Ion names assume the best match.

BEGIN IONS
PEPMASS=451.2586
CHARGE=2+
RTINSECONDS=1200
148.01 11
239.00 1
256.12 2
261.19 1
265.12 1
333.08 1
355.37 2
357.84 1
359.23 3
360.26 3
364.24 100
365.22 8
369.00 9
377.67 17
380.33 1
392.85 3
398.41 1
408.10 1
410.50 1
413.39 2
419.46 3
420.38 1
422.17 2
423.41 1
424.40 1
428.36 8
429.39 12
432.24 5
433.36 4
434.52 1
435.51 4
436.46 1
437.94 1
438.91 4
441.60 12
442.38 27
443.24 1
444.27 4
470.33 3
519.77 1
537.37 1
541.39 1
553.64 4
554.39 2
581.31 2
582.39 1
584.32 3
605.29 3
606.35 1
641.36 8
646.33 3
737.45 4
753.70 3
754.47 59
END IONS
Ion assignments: 754.47: b7, 442.38: p-H2O^2, 377.67: b7^2, 148.01: y1, 641.36: b6, 432.24: y4, 737.45: b7-NH3, 470.33: b4, 584.32: b5, 646.33: y6
Assignment: VRLTNGIE, 99%
Calculated mass: 900.5029 Da
Mass error: -0.3 ppm
Share of listed intensity explained: 38%
Bond coverage: 5 of 7
Protein: Small ribosomal subunit protein uS12 (rpsL, P21472)
Residues: 68-75
Precursor neutral mass: 900.503 Da

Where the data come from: Biological source: Bacillus subtilis subsp. subtilis str. 168. The sample: strain: 168 trp+; material: cells (intracellular proteins); extract: Lys-C digest; method: LTQ Orbitrap Elite, CID. The spectra were recorded with CID fragmentation. Fragment tolerance: 0.5 m/z.